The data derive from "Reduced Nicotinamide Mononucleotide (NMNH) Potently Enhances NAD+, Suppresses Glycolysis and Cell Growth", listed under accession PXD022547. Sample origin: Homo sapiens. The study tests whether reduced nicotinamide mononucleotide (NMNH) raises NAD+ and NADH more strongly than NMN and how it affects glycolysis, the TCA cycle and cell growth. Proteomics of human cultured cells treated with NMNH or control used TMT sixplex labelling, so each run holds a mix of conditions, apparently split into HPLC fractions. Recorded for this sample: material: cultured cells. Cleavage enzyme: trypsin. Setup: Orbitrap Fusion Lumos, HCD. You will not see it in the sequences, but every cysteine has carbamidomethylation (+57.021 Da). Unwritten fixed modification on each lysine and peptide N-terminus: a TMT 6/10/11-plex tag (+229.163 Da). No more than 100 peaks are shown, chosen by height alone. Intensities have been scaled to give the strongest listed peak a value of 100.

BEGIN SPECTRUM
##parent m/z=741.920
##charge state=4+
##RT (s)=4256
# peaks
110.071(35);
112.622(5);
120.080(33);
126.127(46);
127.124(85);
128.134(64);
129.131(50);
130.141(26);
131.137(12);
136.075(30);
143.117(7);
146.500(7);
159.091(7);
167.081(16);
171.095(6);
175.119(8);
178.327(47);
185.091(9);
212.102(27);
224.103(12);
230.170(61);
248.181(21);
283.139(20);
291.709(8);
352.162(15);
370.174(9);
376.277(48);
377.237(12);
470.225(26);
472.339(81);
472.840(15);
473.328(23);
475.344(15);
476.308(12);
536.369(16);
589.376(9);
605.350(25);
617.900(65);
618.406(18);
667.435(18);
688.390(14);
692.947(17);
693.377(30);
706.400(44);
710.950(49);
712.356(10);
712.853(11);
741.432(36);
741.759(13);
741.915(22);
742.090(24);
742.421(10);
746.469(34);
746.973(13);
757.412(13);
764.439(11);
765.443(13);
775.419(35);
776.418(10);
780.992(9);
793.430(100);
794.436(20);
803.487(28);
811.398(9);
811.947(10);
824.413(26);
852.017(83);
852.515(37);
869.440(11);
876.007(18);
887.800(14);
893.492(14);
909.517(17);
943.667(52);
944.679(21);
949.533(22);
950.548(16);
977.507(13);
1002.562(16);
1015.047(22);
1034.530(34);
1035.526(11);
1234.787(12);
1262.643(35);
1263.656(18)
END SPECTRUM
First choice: FVETSPSGLDPNASVYQPLKK
Conf.: 0.99
Formula: C127[13C]12H221N28[15N]3O39; Backbone bonds with an ion: 17 of 20; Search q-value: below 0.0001; Source protein: Macoilin (MACO1, Q8N5G2); Residues: 644-664; Neutral mass: 2963.651 Da
Fragment ions: 376.277 y(1); 943.667 y(4); 472.339 y(4)++; 536.369 y(5)++; 1234.787 y(6); 617.900 y(6)++; 667.435 y(7)++; 710.950 y(8)++; 746.469 y(9)++; 803.487 y(10)++; 852.017 y(11)++; 909.517 y(12)++; 377.237 b(1); 476.308 b(2); 605.350 b(3); 706.400 b(4); 793.430 b(5); 977.507 b(7); 1034.530 b(8); 1262.643 b(10); 688.390 b(4)-H2O; 775.419 b(5)-H2O; 167.081 internal SP-H2O; 185.091 internal SP; 212.102 internal PN; 283.139 internal PNA; 370.174 internal PNAS; 470.225 internal PSGLD; 120.080 imm(F); 136.075 imm(Y); 230.170 cleaved tag; 126.127 reporter ion; 127.124 reporter ion; 128.134 reporter ion; 129.131 reporter ion; 130.141 reporter ion; 131.137 reporter ion; 472.840 y(4)++ isotope; 618.406 y(6)++ isotope; 746.973 y(9)++ isotope; 776.418 b(5)-H2O isotope; 794.436 b(5) isotope; 852.515 y(11)++ isotope; 944.679 y(4) isotope; 1035.526 b(8) isotope; 1263.656 b(10) isotope